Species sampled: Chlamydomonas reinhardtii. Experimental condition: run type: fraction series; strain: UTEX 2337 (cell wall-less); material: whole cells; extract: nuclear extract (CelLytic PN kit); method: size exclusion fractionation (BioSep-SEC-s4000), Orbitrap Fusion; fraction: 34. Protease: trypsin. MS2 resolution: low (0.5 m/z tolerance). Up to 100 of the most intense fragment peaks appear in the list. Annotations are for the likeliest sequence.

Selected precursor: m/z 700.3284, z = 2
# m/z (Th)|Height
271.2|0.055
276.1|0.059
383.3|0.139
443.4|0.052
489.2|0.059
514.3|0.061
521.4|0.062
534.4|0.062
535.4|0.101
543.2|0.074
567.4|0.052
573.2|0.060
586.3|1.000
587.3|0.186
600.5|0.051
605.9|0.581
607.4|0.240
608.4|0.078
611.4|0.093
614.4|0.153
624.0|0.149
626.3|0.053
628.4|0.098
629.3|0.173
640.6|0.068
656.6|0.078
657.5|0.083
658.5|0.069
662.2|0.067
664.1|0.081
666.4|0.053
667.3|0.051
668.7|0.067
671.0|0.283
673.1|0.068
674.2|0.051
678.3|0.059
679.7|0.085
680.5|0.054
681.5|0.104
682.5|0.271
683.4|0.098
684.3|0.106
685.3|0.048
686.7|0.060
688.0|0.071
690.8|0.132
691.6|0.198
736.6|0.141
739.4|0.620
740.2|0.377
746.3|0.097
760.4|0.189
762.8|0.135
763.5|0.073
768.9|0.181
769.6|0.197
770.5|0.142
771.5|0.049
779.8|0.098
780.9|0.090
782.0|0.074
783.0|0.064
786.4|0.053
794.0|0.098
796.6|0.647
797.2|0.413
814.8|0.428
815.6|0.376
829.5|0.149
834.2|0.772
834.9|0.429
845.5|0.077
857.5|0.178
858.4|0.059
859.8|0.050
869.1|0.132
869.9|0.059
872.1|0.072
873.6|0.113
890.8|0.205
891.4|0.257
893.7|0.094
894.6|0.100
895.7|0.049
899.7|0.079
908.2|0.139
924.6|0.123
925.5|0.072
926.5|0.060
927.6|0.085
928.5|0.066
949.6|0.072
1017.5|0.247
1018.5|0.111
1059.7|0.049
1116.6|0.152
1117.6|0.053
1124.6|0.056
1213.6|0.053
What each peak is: 276.1 [y2 +PC[Carbamidomethyl]] | 489.2 [y4 +GR] | 586.3 [y5 +P] | 770.5 [y7 +AL] | 857.5 [y8 +S] | 1017.5 [y9 +C[Carbamidomethyl]] | 1116.6 [y10 +V] | 1213.6 [y11 +P] | 607.4 [y11(2+)] | 383.3 [b3 +WPV] | 543.2 [b4 +C[Carbamidomethyl]] | 1124.6 [b10] | 786.4 [a7] | 691.6 [precursor-H2O(2+)] | 587.3 [y5 iso1] | 771.5 [y7 iso1] | 858.4 [y8 iso1] | 1018.5 [y9 iso1] | 1117.6 [y10 iso1]
Ranked matches:
1. WPVC[Carbamidomethyl]SALPGRPC[Carbamidomethyl] - secure, 99%
Mods: carbamidomethylation on C4 and carbamidomethylation on C12
Error: -8.1 ppm
Explained intensity: 21%
Source protein: CHRD domain-containing protein (CHLRE_12g533100v5, A0A2K3D4Y5)
Location: 185-196
Taxon: Chlamydomonas reinhardtii
Observed mass: 1398.642 Da
Order not shown by the fragments: A6-L7, G9-R10, P11-C12